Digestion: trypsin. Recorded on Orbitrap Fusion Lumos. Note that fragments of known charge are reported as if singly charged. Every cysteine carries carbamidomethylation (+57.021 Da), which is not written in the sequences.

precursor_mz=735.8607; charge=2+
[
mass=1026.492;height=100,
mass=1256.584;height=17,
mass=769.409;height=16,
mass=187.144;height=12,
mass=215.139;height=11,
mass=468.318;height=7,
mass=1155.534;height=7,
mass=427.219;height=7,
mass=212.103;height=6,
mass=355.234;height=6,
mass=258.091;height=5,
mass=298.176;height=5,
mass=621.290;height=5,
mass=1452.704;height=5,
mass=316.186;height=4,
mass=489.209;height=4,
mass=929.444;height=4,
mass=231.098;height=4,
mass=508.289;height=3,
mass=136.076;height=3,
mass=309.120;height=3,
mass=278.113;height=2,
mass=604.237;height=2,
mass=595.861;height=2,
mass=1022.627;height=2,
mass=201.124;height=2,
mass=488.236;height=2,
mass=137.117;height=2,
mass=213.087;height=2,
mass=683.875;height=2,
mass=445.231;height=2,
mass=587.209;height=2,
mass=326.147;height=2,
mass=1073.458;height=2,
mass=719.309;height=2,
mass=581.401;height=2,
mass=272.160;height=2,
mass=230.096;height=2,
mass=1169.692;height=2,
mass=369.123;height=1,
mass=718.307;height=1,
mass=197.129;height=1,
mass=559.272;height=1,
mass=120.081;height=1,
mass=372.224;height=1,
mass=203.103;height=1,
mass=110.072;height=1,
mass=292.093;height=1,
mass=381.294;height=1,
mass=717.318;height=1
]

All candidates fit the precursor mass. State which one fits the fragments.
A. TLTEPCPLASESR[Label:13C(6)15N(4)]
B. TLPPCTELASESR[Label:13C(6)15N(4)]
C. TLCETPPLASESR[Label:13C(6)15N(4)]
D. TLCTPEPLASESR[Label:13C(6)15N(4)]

TLTEPCPLASESR[Label:13C(6)15N(4)] (A). Tally of matched b and y ions: 11 for A, 5 for B, 6 for C and 6 for D.

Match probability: 0.99
Labelled peaks: {"1026.49": "y9", "1256.58": "y11", "769.41": "y7", "187.14": "a2", "215.14": "b2", "1155.53": "y10", "427.22": "b4-18", "258.09": "internal PC", "298.18": "b3-18", "316.19": "b3", "929.44": "y8", "231.10": "internal TE", "488.24": "y4", "213.09": "internal TE-18", "445.23": "b4", "272.16": "y2", "230.10": "internal PC-28", "197.13": "b2-18", "559.27": "y5", "203.10": "internal TE-28"}